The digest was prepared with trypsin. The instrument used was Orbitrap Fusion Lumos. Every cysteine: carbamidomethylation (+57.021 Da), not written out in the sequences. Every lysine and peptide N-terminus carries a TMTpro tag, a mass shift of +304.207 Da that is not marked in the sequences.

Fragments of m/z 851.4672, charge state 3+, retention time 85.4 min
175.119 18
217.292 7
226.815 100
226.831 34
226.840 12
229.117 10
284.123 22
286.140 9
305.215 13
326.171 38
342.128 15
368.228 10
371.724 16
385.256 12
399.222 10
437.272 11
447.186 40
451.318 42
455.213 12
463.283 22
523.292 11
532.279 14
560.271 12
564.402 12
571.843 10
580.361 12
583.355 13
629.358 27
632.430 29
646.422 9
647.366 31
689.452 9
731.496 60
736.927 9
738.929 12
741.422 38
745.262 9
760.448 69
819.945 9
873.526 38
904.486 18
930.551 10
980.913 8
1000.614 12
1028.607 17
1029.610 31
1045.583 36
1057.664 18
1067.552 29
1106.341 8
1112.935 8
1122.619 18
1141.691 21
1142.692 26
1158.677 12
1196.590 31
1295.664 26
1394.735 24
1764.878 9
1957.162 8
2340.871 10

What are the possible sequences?
  ASPSLLDGIVVEYYGTPTPLR (confidence 98%)

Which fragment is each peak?
- b5, 760.448
- y7, 741.422
- b6, 873.526
- b8, 1045.583
- y10, 1196.590
- b4, 647.366
- y9, 1067.552
- b4-H2O, 629.358
- y11, 1295.664
- y12, 1394.735
- b2, 463.283
- y8, 904.486
- y1, 175.119
- y5, 583.355
- tag ion, 305.215
- b9, 1158.677
- y3, 385.256
- y3-NH3, 368.228
- LLDG internal, 399.222
- LDG internal, 286.140